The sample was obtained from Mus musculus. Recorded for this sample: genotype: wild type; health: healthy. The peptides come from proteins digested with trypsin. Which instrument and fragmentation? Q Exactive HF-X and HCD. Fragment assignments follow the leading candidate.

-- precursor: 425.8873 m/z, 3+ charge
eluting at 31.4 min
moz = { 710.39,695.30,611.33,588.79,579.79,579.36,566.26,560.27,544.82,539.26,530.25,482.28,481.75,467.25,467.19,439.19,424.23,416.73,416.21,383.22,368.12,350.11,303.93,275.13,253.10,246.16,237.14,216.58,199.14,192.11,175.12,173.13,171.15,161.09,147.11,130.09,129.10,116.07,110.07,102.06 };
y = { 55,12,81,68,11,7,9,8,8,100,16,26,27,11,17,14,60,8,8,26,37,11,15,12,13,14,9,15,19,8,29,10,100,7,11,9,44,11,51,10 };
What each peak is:
mz,ion
102.06,imm E
110.07,imm H
171.15,a2
175.12,y1
192.11,y3++
199.14,b2
237.14,internal HV
246.16,y2
253.10,internal DH
368.12,internal DDH
383.22,y3
424.23,y7++
467.19,internal VDDH
481.75,y8++
482.28,y4
530.25,y9-H2O++
539.26,y9++
566.26,b5
579.79,y10-H2O++
588.79,y10++
611.33,y5
710.39,y6
ID: VVDDHVEVHAR 0.99
Molecular formula: C54H86N18O18
Theoretical neutral mass: 1274.6367 Da
Error: +2.6 ppm
Share of listed intensity explained: 78%
Bond coverage: 10 of 10
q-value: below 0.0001
Taxon: Mus musculus
Precursor neutral mass: 1274.640 Da
Residues whose order the peaks leave open: none